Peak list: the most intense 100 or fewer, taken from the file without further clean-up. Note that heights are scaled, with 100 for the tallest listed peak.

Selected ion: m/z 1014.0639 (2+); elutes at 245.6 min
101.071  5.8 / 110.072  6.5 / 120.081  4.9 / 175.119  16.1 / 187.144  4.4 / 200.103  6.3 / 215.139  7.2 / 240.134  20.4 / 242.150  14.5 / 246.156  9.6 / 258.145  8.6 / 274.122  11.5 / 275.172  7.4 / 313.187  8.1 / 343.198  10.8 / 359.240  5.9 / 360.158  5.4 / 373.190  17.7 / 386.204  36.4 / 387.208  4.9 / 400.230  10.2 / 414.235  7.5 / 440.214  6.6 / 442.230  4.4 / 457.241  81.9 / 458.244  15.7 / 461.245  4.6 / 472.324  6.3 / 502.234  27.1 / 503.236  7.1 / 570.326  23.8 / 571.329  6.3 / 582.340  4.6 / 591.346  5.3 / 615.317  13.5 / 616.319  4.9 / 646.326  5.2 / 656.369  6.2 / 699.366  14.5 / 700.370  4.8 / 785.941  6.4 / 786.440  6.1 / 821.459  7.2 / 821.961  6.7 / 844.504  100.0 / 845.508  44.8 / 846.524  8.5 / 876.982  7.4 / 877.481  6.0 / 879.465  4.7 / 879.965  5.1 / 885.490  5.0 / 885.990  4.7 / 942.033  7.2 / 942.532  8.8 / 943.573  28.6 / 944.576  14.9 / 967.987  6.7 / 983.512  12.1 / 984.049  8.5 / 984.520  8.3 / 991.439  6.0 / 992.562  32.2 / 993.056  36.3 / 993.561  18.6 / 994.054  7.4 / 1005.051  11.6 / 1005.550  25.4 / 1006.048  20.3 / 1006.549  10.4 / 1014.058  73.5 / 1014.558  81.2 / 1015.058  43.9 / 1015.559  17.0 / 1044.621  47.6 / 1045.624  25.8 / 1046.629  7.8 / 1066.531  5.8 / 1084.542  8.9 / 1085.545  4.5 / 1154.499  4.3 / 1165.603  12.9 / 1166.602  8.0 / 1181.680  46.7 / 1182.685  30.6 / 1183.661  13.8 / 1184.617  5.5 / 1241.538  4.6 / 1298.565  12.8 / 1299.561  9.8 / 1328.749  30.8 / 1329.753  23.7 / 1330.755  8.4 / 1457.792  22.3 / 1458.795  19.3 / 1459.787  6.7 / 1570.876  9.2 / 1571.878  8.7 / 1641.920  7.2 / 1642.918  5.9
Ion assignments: 175.119 y1 +R, 246.156 y2 +A, 359.240 y3 +L, 472.324 y4 +L, 844.504 y7 +PFQ, 943.573 y8 +V, 1044.621 y9 +T, 1181.680 y10 +H, 591.346 y10^2, 1328.749 y11 +F, 1457.792 y12 +E, 1570.876 y13 +L, 785.941 y13^2, 1641.920 y14 +A, 821.459 y14^2, 885.490 y15^2 +Q, 942.033 y16^2 +L, 258.145 b2 +(carb)-TL, 386.204 b3 +Q, 457.241 b4 +A, 570.326 b5 +L, 699.366 b6 +E, 1084.542 b9 +FHT, 582.340 y10-H2O^2, 656.369 y11-NH3^2, 876.982 y15-NH3^2, 240.134 b2-H2O, 440.214 b4-NH3, 1066.531 b9-H2O, 1165.603 b10-H2O, 1005.051 precursor-H2O^2, 1005.550 precursor-NH3^2, 1014.058 precursor^2, 200.103 internal QA, 242.150 internal LQ, 313.187 internal LQA, 373.190 internal PFQ, 442.230 internal QALE, 101.071 imm(Q), 110.072 imm(H), 120.081 imm(F), 387.208 b3 M+1, 458.244 b4 M+1, 571.329 b5 M+1, 700.370 b6 M+1, 786.440 y13^2 M+1, 821.961 y14^2 M+1, 845.508 y7 M+1, 877.481 y15-NH3^2 M+1, 885.990 y15^2 M+1, 942.532 y16^2 M+1, 944.576 y8 M+1, 1006.048 precursor-NH3^2 M+1, 1006.549 precursor-NH3^2 M+2, 1014.558 precursor^2 M+1, 1015.058 precursor^2 M+2, 1015.559 precursor^2 M+3, 1045.624 y9 M+1, 1046.629 y9 M+2, 1085.545 b9 M+1, 1166.602 b10-H2O M+1, 1182.685 y10 M+1, 1329.753 y11 M+1, 1330.755 y11 M+2, 1458.795 y12 M+1, 1459.787 y12 M+2, 1571.878 y13 M+1, 1642.918 y14 M+1
Hits:
  (carb)-TLQALEFHTVPFQLLAR: confident, 99%
PTMs: carbamylation on the N-terminus
Formula: C94H147N25O25
Theoretical neutral mass: 2026.1000 Da
Explained intensity: 79%
Protein: Galectin-3-binding protein (LGALS3BP, Q08380)
Protein positions: 377-393
Species: Homo sapiens
Neutral mass: 2026.113 Da

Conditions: Sample from Homo sapiens. Digestion was done with trypsin. Precursor fragmentation: HCD.